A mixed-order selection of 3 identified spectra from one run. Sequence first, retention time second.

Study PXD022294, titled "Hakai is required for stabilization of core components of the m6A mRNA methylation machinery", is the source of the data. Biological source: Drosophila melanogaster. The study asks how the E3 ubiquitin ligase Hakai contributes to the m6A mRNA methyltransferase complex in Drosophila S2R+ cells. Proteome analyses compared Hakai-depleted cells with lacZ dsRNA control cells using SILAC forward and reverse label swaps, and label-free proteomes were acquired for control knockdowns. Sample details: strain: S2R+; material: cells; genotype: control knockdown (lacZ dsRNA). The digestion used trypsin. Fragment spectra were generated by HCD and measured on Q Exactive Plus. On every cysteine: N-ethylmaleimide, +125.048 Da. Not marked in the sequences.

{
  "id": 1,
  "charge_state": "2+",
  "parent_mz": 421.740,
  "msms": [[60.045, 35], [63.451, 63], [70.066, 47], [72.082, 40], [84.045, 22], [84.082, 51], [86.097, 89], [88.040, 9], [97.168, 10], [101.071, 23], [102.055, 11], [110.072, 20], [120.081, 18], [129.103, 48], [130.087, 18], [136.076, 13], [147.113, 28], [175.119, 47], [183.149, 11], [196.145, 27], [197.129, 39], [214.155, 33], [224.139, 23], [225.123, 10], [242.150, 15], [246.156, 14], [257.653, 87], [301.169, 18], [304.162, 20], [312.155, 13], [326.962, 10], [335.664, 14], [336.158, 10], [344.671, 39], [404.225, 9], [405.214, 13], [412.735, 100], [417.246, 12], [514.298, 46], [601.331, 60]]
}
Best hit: QLSPIER
Confidence: 99%
Fragment assignments: 412.74: precursor-H2O^2+ | 86.10: Imm-L/I | 257.65: y4^2+ | 601.33: y5 | 175.12: y1 | 70.07: Imm-P | 514.30: y4 | 60.05: Imm-S | 214.16: a2 | 101.07: a1 | 224.14: b2-H2O | 84.05: Imm-E-H2O | 304.16: y2 | 301.17: y5^2+ | 242.15: b2 | 312.16: b3-NH3 | 417.25: y3 | 102.06: Imm-E | 225.12: b2-NH3
tR = 57.6 min

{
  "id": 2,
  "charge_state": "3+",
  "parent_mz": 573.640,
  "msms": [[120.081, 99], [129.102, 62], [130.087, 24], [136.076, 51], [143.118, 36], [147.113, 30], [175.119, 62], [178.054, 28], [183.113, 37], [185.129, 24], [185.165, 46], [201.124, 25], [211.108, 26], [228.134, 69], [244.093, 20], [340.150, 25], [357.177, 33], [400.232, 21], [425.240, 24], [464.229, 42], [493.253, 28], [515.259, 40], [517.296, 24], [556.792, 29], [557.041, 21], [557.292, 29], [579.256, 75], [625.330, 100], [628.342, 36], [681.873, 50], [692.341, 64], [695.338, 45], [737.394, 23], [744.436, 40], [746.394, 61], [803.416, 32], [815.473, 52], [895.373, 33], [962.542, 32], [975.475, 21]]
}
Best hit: LNELSEAFAGSRPLSK
Confidence: 99%
Fragment assignments: 625.33: y12^2+ | 120.08: Imm-F | 228.13: b2 | 129.10: y1-H2O | 746.39: y14^2+ | 815.47: y8 | 681.87: y13^2+ | 744.44: y7 | 183.11: internal LS-H2O | 357.18: b3 | 803.42: y15^2+ | 962.54: y9 | 147.11: y1 | 557.29: b5 | 211.11: b2-NH3 | 340.15: b3-NH3 | 201.12: internal LS | 517.30: y10^2+ | 130.09: y1-NH3 | 737.39: y14-H2O^2+ | 975.48: b9 | 244.09: internal NE
tR = 122.0 min

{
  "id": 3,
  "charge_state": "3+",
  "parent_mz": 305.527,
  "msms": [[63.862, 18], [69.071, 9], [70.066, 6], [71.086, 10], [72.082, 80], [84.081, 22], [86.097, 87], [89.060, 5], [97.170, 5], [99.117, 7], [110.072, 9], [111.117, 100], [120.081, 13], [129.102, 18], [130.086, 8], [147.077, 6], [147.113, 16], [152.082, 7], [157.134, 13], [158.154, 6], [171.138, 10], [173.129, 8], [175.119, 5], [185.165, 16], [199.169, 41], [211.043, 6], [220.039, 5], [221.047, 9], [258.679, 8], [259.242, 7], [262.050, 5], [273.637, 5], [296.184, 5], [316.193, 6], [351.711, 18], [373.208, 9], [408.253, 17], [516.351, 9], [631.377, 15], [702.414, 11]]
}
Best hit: VLADLQKK
Confidence: 99%
Fragment assignments: 86.10: Imm-L/I | 72.08: Imm-V | 84.08: Imm-K-NH3 | 351.71: y6^2+ | 129.10: y1-H2O | 408.25: y7^2+ | 147.11: y1 | 185.17: a2 | 631.38: y5 | 702.41: y6 | 516.35: y4 | 130.09: y1-NH3 | 258.68: y4^2+ | 316.19: y5^2+
tR = 40.3 min